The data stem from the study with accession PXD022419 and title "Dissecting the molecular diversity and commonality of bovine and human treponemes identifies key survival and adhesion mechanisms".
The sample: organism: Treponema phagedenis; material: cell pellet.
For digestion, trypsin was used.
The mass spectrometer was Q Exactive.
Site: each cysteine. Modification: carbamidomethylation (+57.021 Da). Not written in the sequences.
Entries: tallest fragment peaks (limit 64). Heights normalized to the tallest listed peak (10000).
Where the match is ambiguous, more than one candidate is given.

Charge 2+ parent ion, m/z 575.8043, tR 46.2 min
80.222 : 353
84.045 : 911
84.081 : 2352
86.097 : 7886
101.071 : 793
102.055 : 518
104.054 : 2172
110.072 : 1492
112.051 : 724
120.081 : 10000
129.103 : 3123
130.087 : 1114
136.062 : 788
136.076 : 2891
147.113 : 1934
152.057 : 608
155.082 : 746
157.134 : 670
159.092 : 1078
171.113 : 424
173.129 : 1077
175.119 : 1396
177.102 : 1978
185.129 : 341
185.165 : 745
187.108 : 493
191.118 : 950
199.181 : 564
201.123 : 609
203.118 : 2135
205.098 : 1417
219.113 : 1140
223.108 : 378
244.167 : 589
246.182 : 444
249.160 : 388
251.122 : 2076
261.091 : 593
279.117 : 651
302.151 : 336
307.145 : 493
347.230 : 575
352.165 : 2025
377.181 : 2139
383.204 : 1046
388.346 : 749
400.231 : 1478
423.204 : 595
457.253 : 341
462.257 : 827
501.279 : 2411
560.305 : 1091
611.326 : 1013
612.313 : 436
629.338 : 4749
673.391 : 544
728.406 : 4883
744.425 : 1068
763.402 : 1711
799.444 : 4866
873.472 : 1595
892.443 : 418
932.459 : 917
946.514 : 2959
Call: GFFAVQTPQR
How sure: confident
Next best: nothing close
PTMs: none
Molecular formula: C53H79N15O14
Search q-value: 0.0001
Assigned peaks: 120.081 is F immonium, 728.406 is y6, 799.444 is y7, 629.338 is y5, 946.514 is y8, 501.279 is y4, 352.165 is b3, 177.102 is a2, 400.231 is y3, 205.098 is b2, 175.119 is y1, 219.113 is int FA, 383.204 is y3-17, 611.326 is y5-18, 191.118 is int FA-28, 84.045 is Q-17 immonium, 101.071 is Q immonium, 423.204 is b4, 612.313 is y5-17, 171.113 is int AV